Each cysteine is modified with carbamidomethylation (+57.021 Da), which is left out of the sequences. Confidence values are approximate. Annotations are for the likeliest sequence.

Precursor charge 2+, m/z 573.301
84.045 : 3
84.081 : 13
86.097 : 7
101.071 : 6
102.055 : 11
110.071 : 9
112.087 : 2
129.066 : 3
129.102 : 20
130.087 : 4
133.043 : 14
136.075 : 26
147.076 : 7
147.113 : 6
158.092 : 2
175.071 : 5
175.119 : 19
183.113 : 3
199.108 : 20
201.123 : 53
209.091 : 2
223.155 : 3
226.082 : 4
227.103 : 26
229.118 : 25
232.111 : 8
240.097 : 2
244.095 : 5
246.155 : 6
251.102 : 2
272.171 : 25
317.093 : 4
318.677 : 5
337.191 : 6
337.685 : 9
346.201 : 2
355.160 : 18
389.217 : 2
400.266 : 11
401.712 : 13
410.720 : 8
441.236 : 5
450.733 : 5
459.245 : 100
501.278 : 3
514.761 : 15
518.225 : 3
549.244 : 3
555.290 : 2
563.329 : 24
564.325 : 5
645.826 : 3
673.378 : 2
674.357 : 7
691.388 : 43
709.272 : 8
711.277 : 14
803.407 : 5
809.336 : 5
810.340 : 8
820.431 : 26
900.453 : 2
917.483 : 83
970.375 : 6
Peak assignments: imm E-H2O at 84.045; imm K-NH3 at 84.081; imm Q at 101.071; imm E at 102.055; imm R-NH3 at 112.087; imm Y at 136.075; y1-NH3 at 158.092; y1 at 175.119; int EP-CO at 199.108; a2 at 201.123; int EP-H2O at 209.091; int EP at 227.103; b2 at 229.118; y2 at 272.171; y5-NH3^2+ at 337.685; y5^2+ at 346.201; int PEQ at 355.160; int YKP at 389.217; y3 at 400.266; y6-H2O^2+ at 401.712; y6^2+ at 410.720; y7-NH3^2+ at 450.733; y7^2+ at 459.245; y8-H2O^2+ at 514.761; int PEQY at 518.225; y4 at 563.329; y5-NH3 at 674.357; y5 at 691.388; y6-NH3 at 803.407; y6 at 820.431; y7-NH3 at 900.453; y7 at 917.483
Sequence: VEPEQYKPR [0.99]
Formula: C51H80N14O16
Theoretical neutral mass: 1144.5877 Da
Matched intensity: 77%
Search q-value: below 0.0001
Protein: Actin-modulator (DPMN_004108, A0A9D4RVD9)
Species: Dreissena polymorpha
Neutral mass: 1144.587 Da

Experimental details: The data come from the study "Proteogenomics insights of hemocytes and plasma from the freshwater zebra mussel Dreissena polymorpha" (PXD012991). The sample was obtained from Dreissena polymorpha. The protease used was trypsin. MS/MS acquired on Q Exactive.